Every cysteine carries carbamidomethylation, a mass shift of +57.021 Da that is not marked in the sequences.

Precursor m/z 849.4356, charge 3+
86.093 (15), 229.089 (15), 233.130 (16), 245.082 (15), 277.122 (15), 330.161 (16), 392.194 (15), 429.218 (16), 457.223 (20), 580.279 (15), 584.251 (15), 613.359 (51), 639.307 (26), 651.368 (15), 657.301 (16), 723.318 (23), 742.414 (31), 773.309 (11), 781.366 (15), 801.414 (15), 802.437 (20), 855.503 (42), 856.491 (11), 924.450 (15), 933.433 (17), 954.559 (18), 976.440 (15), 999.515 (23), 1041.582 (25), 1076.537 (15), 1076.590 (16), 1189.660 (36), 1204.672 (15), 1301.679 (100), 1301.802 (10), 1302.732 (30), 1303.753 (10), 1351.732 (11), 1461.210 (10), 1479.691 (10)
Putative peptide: NNIDSIFEVGGVPYSVLEPVLER
Chance of being right: 0.90
Backbone bonds with an ion: 9 of 22; Neutral mass: 2545.285 Da; Order not shown by the fragments: I3-E8, V9-V12, P19-R23
Explained peaks:
m/z 613.36: y5
m/z 742.41: y6
m/z 855.50: y7
m/z 954.56: y8
m/z 1041.58: y9
m/z 1204.67: y10
m/z 651.37: y11^2
m/z 229.09: b2
m/z 933.43: b8
m/z 639.31: b6-18

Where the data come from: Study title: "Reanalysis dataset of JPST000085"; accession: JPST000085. Taxon: Homo sapiens. Sample conditions: strain: 585A1 induced pluripotent stem cell line; material: cells. Proteolytic enzyme: trypsin. Note that the instrument was TripleTOF 5600.